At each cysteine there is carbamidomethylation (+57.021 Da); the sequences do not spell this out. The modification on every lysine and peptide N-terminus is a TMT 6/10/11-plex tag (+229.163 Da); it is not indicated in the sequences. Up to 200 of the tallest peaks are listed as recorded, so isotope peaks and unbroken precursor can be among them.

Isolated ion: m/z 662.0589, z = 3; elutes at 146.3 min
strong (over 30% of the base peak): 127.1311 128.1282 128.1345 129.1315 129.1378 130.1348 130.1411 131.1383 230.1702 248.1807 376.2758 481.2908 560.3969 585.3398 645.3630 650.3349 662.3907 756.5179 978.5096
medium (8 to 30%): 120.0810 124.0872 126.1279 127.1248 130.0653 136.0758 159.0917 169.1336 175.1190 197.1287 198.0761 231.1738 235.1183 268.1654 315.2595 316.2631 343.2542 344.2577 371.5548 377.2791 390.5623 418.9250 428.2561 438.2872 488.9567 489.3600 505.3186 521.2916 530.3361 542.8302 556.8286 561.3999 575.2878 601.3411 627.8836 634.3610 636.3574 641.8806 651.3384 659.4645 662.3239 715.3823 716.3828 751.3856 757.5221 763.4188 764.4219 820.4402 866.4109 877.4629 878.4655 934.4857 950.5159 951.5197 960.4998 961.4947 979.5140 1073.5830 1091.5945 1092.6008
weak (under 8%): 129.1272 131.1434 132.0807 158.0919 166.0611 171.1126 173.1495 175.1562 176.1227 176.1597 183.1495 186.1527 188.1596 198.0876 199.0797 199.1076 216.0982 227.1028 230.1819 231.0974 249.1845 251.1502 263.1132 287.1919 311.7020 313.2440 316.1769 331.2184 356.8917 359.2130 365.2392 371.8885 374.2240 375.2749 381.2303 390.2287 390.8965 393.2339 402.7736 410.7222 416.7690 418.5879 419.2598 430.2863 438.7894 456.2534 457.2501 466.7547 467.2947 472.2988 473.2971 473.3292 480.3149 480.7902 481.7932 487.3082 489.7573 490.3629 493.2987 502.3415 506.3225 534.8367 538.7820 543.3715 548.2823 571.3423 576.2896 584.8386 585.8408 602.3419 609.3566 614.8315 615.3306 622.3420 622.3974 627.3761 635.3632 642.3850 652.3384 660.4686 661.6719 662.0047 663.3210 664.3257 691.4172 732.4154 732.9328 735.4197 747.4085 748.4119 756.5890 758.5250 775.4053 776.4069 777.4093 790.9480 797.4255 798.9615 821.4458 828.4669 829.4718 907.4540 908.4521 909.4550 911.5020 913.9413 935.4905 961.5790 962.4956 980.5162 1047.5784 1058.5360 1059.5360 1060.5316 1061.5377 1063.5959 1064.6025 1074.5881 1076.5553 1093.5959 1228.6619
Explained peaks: 376.2758 = y1, 489.3600 = y2, 560.3969 = y3, 659.4645 = y4, 756.5179 = y5, 287.1919 = b1, 374.2240 = b2, 521.2916 = b3, 650.3349 = b4, 763.4188 = b5, 820.4402 = b6, 877.4629 = b7, 978.5096 = b8, 1091.5945 = b9, 1228.6619 = b10, 614.8315 = b10++, 748.4119 = b13++, 543.3715 = y3-NH3, 960.4998 = b8-H2O, 1073.5830 = b9-H2O, 493.2987 = a3, 622.3420 = a4, 735.4197 = a5, 950.5159 = a8, 1063.5959 = a9, 198.0876 = int. GGT-H2O, 216.0982 = int. GGT, 268.1654 = int. PVA, 120.0810 = imm F, 230.1702 = intact tag, 126.1279 = reporter, 127.1248 = reporter, 127.1311 = reporter, 128.1282 = reporter, 128.1345 = reporter, 129.1272 = reporter, 129.1315 = reporter, 129.1378 = reporter, 130.1348 = reporter, 130.1411 = reporter, 131.1383 = reporter, 131.1434 = reporter, 231.1738 = intact tag 13C, 377.2791 = y1 13C, 490.3629 = y2 13C, 561.3999 = y3 13C, 615.3306 = b10++ 13C, 651.3384 = b4 13C, 652.3384 = b4 13C2, 660.4686 = y4 13C, 757.5221 = y5 13C, 758.5250 = y5 13C2, 764.4219 = b5 13C, 821.4458 = b6 13C, 878.4655 = b7 13C, 951.5197 = a8 13C, 961.4947 = b8-H2O 13C, 962.4956 = b8-H2O 13C2, 979.5140 = b8 13C, 980.5162 = b8 13C2, 1064.6025 = a9 13C, 1074.5881 = b9-H2O 13C, 1092.6008 = b9 13C, 1093.5959 = b9 13C2
Candidate sequences:
- GSFEIGGTIHPVAIK (0.99)
Mods: only the fixed ones
Elemental formula: C86[13C]8H152N20[15N]2O24
Precursor mass error: -0.5 ppm
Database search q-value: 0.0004
Species: Homo sapiens

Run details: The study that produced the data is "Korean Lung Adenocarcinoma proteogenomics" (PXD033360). The material is from Homo sapiens. Sample details: material: lung tissue; clinical group: never-smoker lung adenocarcinoma without EGFR or ALK alteration; extract: tryptic peptides, high-pH reversed-phase fraction, global proteome; fraction: 11. Proteins were digested with trypsin. Spectra were recorded on Q Exactive using HCD fragmentation.